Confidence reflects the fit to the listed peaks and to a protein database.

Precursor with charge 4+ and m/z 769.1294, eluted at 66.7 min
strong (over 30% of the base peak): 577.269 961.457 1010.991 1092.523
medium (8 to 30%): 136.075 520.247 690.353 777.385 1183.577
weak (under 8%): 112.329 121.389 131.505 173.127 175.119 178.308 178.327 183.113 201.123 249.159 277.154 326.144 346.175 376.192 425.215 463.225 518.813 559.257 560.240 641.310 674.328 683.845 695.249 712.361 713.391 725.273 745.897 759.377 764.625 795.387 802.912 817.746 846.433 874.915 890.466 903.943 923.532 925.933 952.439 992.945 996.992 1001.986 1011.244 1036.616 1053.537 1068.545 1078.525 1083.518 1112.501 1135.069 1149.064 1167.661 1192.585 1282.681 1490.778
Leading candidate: RPLSSTAPLIMDHANSDDVYLSLGGSGGSR, 0.99
Calculated mass: 3072.4935 Da; Error: -1.6 ppm; Matched intensity: 90%; Bond coverage: 19 of 29
Matched peaks: 1010.991 b19^2 | 961.457 b18^2 | 577.269 y7 | 1092.523 b20^2 | 1183.577 b22-H2O^2 | 777.385 y9 | 136.075 imm(Y) | 520.247 y6 | 690.353 y8 | 1149.064 b21^2 | 802.912 b15^2 | 890.466 y10 | 903.943 b17^2 | 1192.585 b22^2 | 1001.986 b19-H2O^2 | 1083.518 b20-H2O^2 | 795.387 b22^3 | 376.192 y4 | 745.897 b14^2 | 713.391 b7 | 463.225 y5 | 846.433 b16^2 | 201.123 internal LS | 559.257 y7-H2O | 173.127 internal LS-CO | 1282.681 b12 | 1053.537 y11 | 641.310 b18^3 | 759.377 y9-H2O | 249.159 internal YL-CO | 175.119 y1 | 277.154 internal YL | 923.532 b9 | 674.328 b19^3 | 183.113 internal LS-H2O | 1167.661 b11 | 518.813 b10^2 | 1036.616 b10 | 560.240 y7-NH3 | 764.625 precursor-H2O^4 | 1490.778 b14

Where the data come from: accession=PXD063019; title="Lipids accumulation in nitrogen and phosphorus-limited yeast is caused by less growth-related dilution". Organisms in this study: Yarrowia lipolytica and Rhodotorula toruloides. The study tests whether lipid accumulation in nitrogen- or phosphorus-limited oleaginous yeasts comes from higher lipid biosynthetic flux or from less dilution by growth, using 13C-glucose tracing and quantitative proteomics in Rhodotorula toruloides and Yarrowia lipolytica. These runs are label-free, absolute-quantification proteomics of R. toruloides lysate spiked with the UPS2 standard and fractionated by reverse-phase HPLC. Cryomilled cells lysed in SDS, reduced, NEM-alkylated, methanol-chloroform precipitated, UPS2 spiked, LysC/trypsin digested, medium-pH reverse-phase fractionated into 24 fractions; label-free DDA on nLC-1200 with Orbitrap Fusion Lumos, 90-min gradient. Experimental condition: strain: IFO0880; material: cells; method: label-free data-dependent acquisition, Orbitrap Fusion Lumos. Digestion of the proteins employed trypsin. The peptide ions were fragmented by HCD.